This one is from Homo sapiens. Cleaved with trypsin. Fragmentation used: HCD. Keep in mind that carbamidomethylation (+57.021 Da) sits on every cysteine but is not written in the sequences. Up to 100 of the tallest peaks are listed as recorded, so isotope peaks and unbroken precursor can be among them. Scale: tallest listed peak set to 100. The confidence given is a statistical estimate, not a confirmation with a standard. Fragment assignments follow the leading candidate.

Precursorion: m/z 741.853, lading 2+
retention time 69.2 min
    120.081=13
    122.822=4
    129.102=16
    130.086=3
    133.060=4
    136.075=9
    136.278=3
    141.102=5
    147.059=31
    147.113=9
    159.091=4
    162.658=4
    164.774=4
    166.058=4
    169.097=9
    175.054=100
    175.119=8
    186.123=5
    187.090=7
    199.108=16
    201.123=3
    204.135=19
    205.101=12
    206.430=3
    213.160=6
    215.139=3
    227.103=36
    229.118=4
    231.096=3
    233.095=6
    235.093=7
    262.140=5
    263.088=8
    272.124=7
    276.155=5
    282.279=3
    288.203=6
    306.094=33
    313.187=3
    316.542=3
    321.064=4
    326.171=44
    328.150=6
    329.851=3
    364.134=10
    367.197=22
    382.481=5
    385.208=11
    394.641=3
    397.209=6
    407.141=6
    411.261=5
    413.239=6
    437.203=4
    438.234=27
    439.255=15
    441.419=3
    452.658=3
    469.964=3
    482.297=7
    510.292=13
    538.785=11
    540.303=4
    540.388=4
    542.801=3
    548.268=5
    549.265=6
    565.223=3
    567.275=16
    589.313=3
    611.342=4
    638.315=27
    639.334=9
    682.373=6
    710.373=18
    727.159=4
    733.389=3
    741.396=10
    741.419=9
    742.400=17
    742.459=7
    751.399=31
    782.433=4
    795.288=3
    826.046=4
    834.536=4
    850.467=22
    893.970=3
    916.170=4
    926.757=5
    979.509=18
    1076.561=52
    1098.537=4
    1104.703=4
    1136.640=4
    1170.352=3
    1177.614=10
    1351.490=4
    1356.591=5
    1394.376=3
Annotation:
| m/z | ion |
|---|---|
| 129.102 | y1-H2O |
| 130.086 | y1-NH3 |
| 136.075 | immonium Y |
| 147.059 | a1 |
| 147.113 | y1 |
| 175.054 | b1 |
| 186.123 | y2-H2O |
| 199.108 | internal-TP |
| 201.123 | internal-EV-CO |
| 204.135 | y2 |
| 205.101 | internal-MT-CO |
| 213.160 | internal-VL |
| 227.103 | internal-PE |
| 229.118 | internal-EV |
| 233.095 | internal-MT |
| 272.124 | internal-AEA |
| 306.094 | b2 |
| 326.171 | internal-PEV |
| 328.150 | internal-TPE |
| 367.197 | y3 |
| 385.208 | internal-LAEA |
| 407.141 | b3 |
| 413.239 | internal-EVLA |
| 438.234 | y4 |
| 439.255 | internal-PEVL |
| 510.292 | internal-PEVLA |
| 538.785 | y10^2 |
| 549.265 | y5-H2O |
| 567.275 | y5 |
| 589.313 | y11^2 |
| 638.315 | y6 |
| 639.334 | internal-PEVLAE |
| 733.389 | y7-H2O |
| 751.399 | y7 |
| 850.467 | y8 |
| 979.509 | y9 |
| 1076.561 | y10 |
| 1177.614 | y11 |
Ranking:
  (carb)-MMTPEVLAEAYGK - 99%
Matched intensity: 68% | Bonds covered: 12 of 12 | From protein: 5'-nucleotidase domain-containing protein 1 (NT5DC1, Q5TFE4) | Location: 93-105 | Order not shown by the fragments: none